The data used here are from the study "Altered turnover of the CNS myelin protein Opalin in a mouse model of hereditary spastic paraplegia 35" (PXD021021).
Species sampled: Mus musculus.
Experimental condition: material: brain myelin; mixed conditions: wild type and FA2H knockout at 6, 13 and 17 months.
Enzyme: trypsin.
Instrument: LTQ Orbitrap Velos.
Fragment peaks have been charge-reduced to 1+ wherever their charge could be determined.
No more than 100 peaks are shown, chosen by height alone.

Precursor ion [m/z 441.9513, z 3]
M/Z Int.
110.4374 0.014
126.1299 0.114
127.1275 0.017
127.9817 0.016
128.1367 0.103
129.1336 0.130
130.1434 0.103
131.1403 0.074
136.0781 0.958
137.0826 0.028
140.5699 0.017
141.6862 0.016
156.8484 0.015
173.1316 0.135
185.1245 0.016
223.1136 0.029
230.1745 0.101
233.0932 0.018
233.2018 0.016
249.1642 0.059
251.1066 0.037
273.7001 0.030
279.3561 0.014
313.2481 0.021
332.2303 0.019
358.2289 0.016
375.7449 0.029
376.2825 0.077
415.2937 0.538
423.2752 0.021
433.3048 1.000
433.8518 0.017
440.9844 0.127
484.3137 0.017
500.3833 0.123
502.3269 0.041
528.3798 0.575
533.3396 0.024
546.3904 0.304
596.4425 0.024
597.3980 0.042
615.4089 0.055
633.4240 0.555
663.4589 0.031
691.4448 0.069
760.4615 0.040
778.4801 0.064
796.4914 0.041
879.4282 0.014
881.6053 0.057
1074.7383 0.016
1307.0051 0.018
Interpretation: GK(tmt)LYSLGK(tmt)
How sure: very strong
Modifications: a TMT 6/10/11-plex tag on K2 and a TMT 6/10/11-plex tag on K8; Chemical formula: C56[13C]8H108N12[15N]2O15; Theoretical neutral mass: 1322.8328 Da; Error: -0.5 ppm; Matched intensity: 86%; Measured neutral mass: 1322.832 Da
Interpreted peaks: 126.13 reporter ion, 127.13 reporter ion, 128.14 reporter ion, 129.13 reporter ion, 130.14 reporter ion, 131.14 reporter ion, 136.08 immonium Y, 137.08 immonium Y M+1, 223.11 internal YS-CO, 230.17 cleaved tag, 251.11 internal YS, 273.70 y3²⁺, 376.28 y1, 415.29 b2, 433.30 y2, 500.38 a3, 528.38 b3, 546.39 y3, 615.41 y4-H2O, 633.42 y4, 691.44 b4, 760.46 b5-H2O, 778.48 b5, 796.49 y5